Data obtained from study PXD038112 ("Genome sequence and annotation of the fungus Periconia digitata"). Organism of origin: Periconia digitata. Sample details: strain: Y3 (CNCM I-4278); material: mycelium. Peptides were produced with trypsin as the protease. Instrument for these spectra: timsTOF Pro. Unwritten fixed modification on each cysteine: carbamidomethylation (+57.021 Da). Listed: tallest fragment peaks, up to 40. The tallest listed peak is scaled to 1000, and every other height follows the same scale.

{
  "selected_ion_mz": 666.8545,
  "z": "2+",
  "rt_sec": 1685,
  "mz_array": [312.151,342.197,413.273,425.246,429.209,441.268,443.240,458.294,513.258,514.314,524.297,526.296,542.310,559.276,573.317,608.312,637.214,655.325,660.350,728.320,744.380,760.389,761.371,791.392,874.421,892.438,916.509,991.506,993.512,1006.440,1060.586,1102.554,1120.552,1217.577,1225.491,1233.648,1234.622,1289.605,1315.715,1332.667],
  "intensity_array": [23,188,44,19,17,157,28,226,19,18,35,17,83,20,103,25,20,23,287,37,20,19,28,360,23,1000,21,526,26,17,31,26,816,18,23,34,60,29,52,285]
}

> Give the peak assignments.
458.294 = y4; 573.317 = y5; 660.350 = y6; 791.392 = y7; 892.438 = y8; 991.506 = y9; 1120.552 = y10; 1233.648 = y11; 342.197 = b3; 441.268 = b4; 542.310 = b5; 760.389 = b7; 874.421 = y8-H2O; 1102.554 = y10-H2O; 608.312 = y11-H2O(2+); 524.297 = b5-H2O; 413.273 = a4

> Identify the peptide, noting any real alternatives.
{"VLEVTMSDPTIK": "99%"}

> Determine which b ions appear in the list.
b3, b4, b5 and b7.

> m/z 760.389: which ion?
The ion at m/z 760.389 is b7, corresponding to the first 7 residues (VLEVTMS), charge 1+.

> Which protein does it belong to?
asparagine--tRNA ligase (PDIGIT_LOCUS8044, A0A9W4XK71), residues 387 to 398.